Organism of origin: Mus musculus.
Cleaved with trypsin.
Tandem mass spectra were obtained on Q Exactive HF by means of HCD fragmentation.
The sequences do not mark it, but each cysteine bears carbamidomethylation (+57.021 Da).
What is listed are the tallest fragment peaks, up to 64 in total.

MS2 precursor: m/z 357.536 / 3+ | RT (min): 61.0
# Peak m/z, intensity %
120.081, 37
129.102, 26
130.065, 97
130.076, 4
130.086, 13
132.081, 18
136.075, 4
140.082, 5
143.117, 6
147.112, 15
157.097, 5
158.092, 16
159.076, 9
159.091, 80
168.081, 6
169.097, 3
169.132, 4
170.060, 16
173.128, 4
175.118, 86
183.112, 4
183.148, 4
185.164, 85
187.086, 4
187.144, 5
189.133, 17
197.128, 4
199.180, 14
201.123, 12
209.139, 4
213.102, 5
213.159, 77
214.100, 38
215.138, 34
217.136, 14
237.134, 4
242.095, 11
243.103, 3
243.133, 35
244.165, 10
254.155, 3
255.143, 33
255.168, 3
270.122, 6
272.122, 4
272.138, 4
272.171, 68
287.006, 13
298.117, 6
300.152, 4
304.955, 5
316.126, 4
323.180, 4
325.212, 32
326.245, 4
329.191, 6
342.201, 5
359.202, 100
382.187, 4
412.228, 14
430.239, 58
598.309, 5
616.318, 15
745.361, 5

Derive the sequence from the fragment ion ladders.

Given a precursor m/z of 357.536 and a charge of 3+, the neutral mass equals 1069.586 Da.

y ions read from the C-terminal end; the starting point is water plus a proton (19.018):
y1 175.118: +156.100 = R
y2 272.171: +97.053 = P
y3 359.202: +87.031 = S
y4 430.239: +71.037 = A
y5 616.318: +186.079 = W
y6 745.361: +129.043 = E
Going from the last y ion to the whole peptide (MH+): 325.23 = a gap, not read here

b fragments, read from the N-terminus, starting with one proton (1.007):
b2 213.159: +212.152 = possibly L/I + V (order not shown)
b3 326.245: +113.086 = L/I

Sequence with mass gaps: [212.152]LEWASPR. L is written for L/I.

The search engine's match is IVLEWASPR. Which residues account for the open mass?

The gap of 212.152 is IV, calculated 212.152.
The whole peptide comes to 1069.592 Da, against 1069.586 measured.

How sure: 0.99
Ion assignments: y3 (359.202), y1 (175.118), a2 (185.164), imm(W) (159.091), b2 (213.159), y2 (272.171), y4 (430.239), int(LE) (243.133), int(LE-CO) (215.138), y2-NH3 (255.143), y1-NH3 (158.092), y5 (616.318), y4-H2O (412.228), int(AS) (159.076), int(EW-H2O) (298.117), y5-H2O (598.309), int(VLE) (342.201), y6 (745.361), b3 (326.245), int(EW) (316.126), y5-NH3++ (300.152)